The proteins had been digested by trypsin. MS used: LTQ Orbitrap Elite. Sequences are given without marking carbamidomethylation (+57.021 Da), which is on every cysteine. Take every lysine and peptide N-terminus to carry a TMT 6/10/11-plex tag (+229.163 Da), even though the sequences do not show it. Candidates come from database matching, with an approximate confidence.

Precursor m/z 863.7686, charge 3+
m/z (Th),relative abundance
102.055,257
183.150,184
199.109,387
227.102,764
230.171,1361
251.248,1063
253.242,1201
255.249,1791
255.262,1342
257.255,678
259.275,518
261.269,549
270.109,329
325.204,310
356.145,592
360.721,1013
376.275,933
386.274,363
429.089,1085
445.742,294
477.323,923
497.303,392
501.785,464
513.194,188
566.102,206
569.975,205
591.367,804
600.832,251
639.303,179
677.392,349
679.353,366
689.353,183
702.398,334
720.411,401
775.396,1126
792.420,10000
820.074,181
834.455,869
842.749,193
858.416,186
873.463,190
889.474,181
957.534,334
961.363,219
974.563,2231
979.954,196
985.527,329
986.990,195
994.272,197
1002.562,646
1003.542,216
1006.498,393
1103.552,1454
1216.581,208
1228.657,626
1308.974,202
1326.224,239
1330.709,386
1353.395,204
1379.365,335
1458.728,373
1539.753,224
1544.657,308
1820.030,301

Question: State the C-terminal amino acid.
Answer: Lysine, symbol K.

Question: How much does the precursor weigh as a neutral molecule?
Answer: 2588.284 Da, which is the difference m/z − 1.00728 multiplied by 3.

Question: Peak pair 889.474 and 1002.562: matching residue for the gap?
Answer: The match is leucine or isoleucine (L/I): gap 113.088, residue mass 113.084.

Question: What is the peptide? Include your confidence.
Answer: RQYDPLPEEEPGDNENTK - 99%

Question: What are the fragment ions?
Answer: 102.055 is immonium E, 199.109 is int PE-CO, 227.102 is int PE, 230.171 is whole tag, 270.109 is int PGD, 356.145 is int PEE, 376.275 is y1, 386.274 is b1, 477.323 is y2, 497.303 is b2-NH3, 501.785 is b6++, 513.194 is int PGDNE, 591.367 is y3, 677.392 is b3, 679.353 is b9++, 702.398 is y4-H2O, 720.411 is y4, 775.396 is b4-NH3, 792.420 is b4, 834.455 is y5, 889.474 is b5, 974.563 is a6, 985.527 is b6-NH3, 1002.562 is b6, 1006.498 is y7, 1103.552 is y8, 1228.657 is b8

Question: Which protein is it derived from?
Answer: Solute carrier family 51 member A (A0A3Q2DUE3), residues 300 to 317; it is shared, with other genes numbering 1.